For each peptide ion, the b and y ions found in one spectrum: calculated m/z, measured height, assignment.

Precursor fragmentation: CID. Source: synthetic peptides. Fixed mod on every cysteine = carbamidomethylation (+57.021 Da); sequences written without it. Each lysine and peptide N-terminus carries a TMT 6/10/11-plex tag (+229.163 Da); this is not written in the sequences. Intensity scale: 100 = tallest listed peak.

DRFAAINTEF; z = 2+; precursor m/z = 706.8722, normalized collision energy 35
345.1971/7 = b1, 396.1765/4 = y3, 452.2661/5 = b6^2, 501.2982/3 = b2,
509.2876/17 = b7^2, 559.8114/18 = b8^2, 624.3327/100 = b9^2, 648.3667/1 = b3,
719.4038/2 = b4, 790.4409/6 = b5, 903.5250/14 = b6, 1017.5679/9 = b7,
1068.5472/10 = y9, 1118.6156/4 = b8, 1247.6582/2 = b9

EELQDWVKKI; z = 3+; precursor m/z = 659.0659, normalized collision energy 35
359.2128/5 = b1, 423.8125/4 = y3^2, 473.3467/5 = y4^2, 488.2554/13 = b2,
489.3598/8 = y2, 566.3864/100 = y5^2, 601.3395/12 = b3, 623.8998/6 = y6^2,
687.9291/2 = y7^2, 729.3980/6 = b4, 744.4711/17 = y8^2, 808.9924/9 = y9^2,
844.4250/68 = b5, 846.6177/12 = y3, 945.6861/2 = y4, 1030.5043/3 = b6,
1129.5728/2 = b7, 1131.7654/2 = y5

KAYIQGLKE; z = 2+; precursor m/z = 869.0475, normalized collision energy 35
505.3183/14 = y2, 531.8392/1 = b5^2, 560.3500/5 = b6^2, 587.4281/26 = b1,
616.8920/7 = b7^2, 618.4024/5 = y3, 658.4652/14 = b2, 675.4238/30 = y4,
795.5209/100 = b8^2, 803.4824/12 = y5, 821.5286/17 = b3, 916.5665/10 = y6,
934.6126/15 = b4, 1062.6711/15 = b5, 1079.6299/13 = y7, 1119.6926/7 = b6,
1150.6670/24 = y8, 1232.7767/12 = b7

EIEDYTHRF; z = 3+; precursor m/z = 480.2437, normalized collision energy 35
166.0863/11 = y1, 230.1268/22 = y3^2, 280.6506/19 = y4^2, 322.1874/19 = y2,
359.2128/15 = b1, 362.1823/48 = y5^2, 419.6957/33 = y6^2, 459.2463/100 = y3,
472.2969/30 = b2, 540.7591/4 = y8^2, 559.2718/15 = b7^2, 560.2939/56 = y4,
601.3395/33 = b3, 637.3223/26 = b8^2, 716.3664/78 = b4, 723.3573/19 = y5,
838.3842/4 = y6, 879.4297/15 = b5

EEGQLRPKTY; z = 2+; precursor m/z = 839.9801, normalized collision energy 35
359.2128/20 = b1, 471.7639/2 = b6^2, 488.2554/27 = b2, 503.8160/3 = y6^2,
545.2769/7 = b3, 567.8453/2 = y7^2, 596.3560/83 = y8^2, 640.3867/7 = y3,
660.8773/98 = y9^2, 673.3354/23 = b4, 698.9193/21 = b8^2, 737.4395/100 = y4,
749.4431/44 = b9^2, 786.4195/20 = b5, 893.5406/15 = y5, 942.5206/49 = b6,
1006.6247/14 = y6, 1134.6832/5 = y7, 1191.7047/40 = y8, 1320.7473/22 = y9

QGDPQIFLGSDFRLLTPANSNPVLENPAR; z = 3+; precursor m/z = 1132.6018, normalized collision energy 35
358.2288/1 = b1, 457.2518/2 = y4, 530.2772/25 = b3, 755.3885/2 = b5,
845.9412/1 = b13^2, 868.4726/2 = b6, 895.4996/2 = y8, 959.0252/2 = b15^2,
1005.0500/25 = y18^2, 1009.5425/3 = y9, 1015.5410/2 = b7, 1096.5746/4 = y10,
1106.0795/1 = y20^2, 1191.1322/2 = y22^2, 1251.1530/2 = b21^2, 1264.6664/4 = y23^2,
1321.2085/1 = y24^2, 1349.2135/1 = b23^2, 1378.7074/5 = y13, 1387.7056/14 = b11,
1405.7556/1 = b24^2, 1433.7642/100 = y26^2, 1470.2769/5 = b25^2, 1479.7550/2 = y14,
1519.7883/4 = y28^2, 1527.2983/1 = b26^2, 1592.8391/1 = y15, 1611.3433/1 = b28^2,
1705.9232/1 = y16